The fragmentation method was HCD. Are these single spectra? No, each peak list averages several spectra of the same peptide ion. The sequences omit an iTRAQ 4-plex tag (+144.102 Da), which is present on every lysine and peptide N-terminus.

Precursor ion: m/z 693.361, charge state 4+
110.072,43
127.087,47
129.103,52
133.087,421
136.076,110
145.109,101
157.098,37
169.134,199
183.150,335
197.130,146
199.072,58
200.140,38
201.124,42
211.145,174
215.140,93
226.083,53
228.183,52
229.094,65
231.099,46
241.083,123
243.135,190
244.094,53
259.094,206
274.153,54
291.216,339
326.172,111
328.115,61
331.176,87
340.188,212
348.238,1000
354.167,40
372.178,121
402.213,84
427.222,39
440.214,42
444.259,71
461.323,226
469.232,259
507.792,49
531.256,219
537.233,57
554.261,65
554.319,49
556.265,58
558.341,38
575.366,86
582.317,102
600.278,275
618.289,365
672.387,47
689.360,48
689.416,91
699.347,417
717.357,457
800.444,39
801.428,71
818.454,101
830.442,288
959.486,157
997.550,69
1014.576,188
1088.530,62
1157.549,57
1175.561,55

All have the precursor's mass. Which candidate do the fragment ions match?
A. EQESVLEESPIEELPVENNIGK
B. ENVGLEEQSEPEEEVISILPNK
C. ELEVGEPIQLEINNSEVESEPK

Option: A; peptide: EQESVLEESPIEELPVENNIGK. Counting the matched b and y ions gives 17 for A, 2 for B and 4 for C.

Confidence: 99%
Fragment assignments:
  145.109 whole tag
  169.134 internal-PV-CO
  183.150 internal-PI-CO
  197.130 internal-PV
  211.145 internal-PI
  215.140 internal-LE-CO
  226.083 internal-EN-H2O
  229.094 internal-NN
  231.099 internal-EE-CO
  241.083 internal-EE-H2O
  243.135 internal-LE
  244.094 internal-EN
  259.094 internal-EE
  274.153 b1
  291.216 y1
  326.172 internal-PVE
  340.188 internal-PIE
  348.238 y2
  354.167 internal-LEE-H2O
  372.178 internal-LEE
  402.213 b2
  427.222 internal-ESPI
  440.214 internal-PVEN
  461.323 y3
  469.232 internal-PIEE
  507.792 y8(2+)
  531.256 b3
  554.261 internal-PVENN
  558.341 y4-NH3
  575.366 y4
  582.317 internal-PIEEL
  600.278 b4-H2O
  618.289 b4
  672.387 y5-NH3
  689.360 a5
  689.416 y5
  699.347 b5-H2O
  717.357 b5
  800.444 y6-H2O
  801.428 y6-NH3
  818.454 y6
  830.442 b6
  959.486 b7
  997.550 y8-NH3
  1014.576 y8
  1088.530 b8
  1157.549 b9-H2O
  1175.561 b9